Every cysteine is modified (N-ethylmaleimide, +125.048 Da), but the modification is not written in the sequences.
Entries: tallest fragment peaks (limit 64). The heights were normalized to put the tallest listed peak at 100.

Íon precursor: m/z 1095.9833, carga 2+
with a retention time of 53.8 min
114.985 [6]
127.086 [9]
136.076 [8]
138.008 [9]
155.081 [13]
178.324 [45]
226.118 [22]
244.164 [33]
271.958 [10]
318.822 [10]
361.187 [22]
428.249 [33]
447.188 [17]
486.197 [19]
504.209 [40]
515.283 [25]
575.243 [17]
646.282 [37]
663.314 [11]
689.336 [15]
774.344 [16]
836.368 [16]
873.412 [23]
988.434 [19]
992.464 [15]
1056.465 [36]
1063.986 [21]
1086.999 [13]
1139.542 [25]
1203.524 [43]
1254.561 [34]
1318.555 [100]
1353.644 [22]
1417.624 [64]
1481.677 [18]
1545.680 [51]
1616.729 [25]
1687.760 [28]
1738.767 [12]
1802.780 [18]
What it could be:
* GPAYDAAQVDFGYM(ox)SSSPSPK, probability 0.99
PTMs: oxidation on M14 | Mass error: -2.5 ppm | Bonds covered: 15 of 20 | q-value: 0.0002 | Neutral mass: 2189.952 Da | Order not fixed by the main ion series: G1-P2, G12-Y13, P18-S19, P20-K21
Annotation: y(2) = 244.164, y(4) = 428.249, y(5) = 515.283, y(7) = 689.336, y(8) = 836.368, y(10) = 1056.465, y(11) = 1203.524, y(12) = 1318.555, y(13) = 1417.624, y(14) = 1545.680, y(15) = 1616.729, y(16) = 1687.760, y(17) = 1802.780, b(2) = 155.081, b(3) = 226.118, b(5) = 504.209, b(6) = 575.243, b(7) = 646.282, b(8) = 774.344, b(9) = 873.412, b(10) = 988.434, y(10)-CH4SO = 992.464, y(12)-CH4SO = 1254.561, y(14)-CH4SO = 1481.677, b(5)-H2O = 486.197, a(2) = 127.086, prec-CH4SO++ = 1063.986, int(PAYD) = 447.188, imm Y = 136.076

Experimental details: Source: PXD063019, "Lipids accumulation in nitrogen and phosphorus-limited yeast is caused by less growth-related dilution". Organisms in this study: Yarrowia lipolytica and Rhodotorula toruloides. Protein cleavage by trypsin. For these spectra the fragmentation method was HCD.